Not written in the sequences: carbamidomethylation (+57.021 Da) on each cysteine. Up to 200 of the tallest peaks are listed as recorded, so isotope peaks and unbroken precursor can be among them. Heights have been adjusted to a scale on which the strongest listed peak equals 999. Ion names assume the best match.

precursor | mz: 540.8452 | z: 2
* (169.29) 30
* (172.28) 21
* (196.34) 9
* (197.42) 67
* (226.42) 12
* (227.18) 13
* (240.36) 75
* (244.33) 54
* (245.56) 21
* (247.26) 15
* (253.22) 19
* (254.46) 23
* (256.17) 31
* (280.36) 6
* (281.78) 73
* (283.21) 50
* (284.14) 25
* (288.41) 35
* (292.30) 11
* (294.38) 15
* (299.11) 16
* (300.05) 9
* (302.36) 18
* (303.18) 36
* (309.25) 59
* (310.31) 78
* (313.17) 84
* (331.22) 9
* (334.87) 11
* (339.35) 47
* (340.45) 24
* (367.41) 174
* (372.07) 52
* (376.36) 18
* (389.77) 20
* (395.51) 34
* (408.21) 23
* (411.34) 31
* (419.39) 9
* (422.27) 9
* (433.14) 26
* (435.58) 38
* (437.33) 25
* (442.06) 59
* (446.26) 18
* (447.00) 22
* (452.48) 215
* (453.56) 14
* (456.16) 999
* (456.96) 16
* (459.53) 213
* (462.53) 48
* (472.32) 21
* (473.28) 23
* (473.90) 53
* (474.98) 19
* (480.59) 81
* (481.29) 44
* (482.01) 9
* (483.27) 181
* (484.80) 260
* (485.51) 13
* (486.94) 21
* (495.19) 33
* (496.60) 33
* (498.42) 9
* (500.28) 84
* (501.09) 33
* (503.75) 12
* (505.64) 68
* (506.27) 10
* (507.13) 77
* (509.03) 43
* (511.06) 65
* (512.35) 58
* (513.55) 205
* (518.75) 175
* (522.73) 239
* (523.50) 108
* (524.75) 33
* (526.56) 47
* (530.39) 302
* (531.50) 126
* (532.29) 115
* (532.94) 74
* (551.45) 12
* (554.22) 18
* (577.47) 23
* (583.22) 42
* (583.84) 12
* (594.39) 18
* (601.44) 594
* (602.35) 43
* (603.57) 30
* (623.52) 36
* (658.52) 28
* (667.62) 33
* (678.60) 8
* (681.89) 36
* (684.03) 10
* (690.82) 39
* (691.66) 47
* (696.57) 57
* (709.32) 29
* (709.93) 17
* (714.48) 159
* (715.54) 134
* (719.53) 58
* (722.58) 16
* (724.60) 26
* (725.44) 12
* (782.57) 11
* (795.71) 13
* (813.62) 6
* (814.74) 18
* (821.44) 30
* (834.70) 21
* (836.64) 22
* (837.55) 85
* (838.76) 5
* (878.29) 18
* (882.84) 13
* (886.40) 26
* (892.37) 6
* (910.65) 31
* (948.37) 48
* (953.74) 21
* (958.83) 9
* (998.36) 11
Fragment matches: y2 = 244.33, y5 = 530.39, y6 = 601.44, y7 = 714.48, y9 = 910.65, y9^2 = 456.16, b4 = 367.41, b9 = 837.55, y5-H2O = 512.35, y7-H2O = 696.57, a4 = 339.35, y4 or b10-NH3^2 = 459.53, y5 iso1 = 531.50, y6 iso1 = 602.35
Possible sequences:
- LGPVLAASKPK	99%
Chemical formula: C50H89N13O13
Calculated monoisotopic mass: 1079.6703 Da
Explained intensity: 38%
Bonds covered: 5 of 10
Protein match: SCP2 domain-containing protein (M408DRAFT_333086, A0A0C2W6P6)
Location: 116-126
Observed mass: 1079.676 Da
Residues whose order the peaks leave open: L1-G2, P3-V4, A7-K9, P10-K11

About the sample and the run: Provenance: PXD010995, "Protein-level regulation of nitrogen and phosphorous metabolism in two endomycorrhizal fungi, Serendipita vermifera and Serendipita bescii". The sample comes from Serendipita vermifera MAFF 305830. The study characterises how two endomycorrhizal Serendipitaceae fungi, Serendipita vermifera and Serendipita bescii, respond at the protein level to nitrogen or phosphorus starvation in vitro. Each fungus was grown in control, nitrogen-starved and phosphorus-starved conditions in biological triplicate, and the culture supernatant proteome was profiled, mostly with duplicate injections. The sample: method: 2D LC-MS/MS, LTQ Orbitrap. Proteins were proteolysed with trypsin. MS2 resolution: low (0.5 m/z tolerance).